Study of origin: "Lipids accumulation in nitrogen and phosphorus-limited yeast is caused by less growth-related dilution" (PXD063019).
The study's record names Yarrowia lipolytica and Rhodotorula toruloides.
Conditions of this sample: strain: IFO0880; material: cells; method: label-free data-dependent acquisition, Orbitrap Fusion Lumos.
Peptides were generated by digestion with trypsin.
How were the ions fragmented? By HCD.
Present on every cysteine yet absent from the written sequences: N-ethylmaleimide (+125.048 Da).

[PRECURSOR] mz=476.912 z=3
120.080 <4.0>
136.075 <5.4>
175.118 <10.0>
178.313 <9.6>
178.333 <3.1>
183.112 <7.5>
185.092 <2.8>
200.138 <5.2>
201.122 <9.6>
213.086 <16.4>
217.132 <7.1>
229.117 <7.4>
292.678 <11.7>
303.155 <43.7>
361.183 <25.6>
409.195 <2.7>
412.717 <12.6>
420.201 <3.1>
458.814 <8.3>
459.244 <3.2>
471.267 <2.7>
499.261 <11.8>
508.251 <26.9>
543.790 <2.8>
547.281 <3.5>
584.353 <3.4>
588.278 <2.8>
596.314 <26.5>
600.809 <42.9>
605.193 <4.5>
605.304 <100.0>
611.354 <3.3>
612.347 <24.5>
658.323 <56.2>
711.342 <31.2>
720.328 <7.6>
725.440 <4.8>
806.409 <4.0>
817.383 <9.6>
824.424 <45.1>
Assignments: immonium F 120.080, y1 175.118, int PD-28 185.092, a2 201.122, int PD 213.086, b2 229.117, y5(2+) 303.155, y3 361.183, y7(2+) 409.195, b7(2+) 412.717, a4 471.267, b4 499.261, y4 508.251, y9(2+) 543.790, a5 584.353, y5-17 588.278, y10(2+) 600.809, y5 605.304, b5 612.347, y11(2+) 658.323, y6 720.328, b7-18 806.409, y7 817.383, b7 824.424
Candidate: LDNRLPDPFGER
Reliability: 0.99
Theoretical neutral mass: 1427.7157 Da; Explained intensity: 77%; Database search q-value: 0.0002; Residues whose order the peaks leave open: G10-E11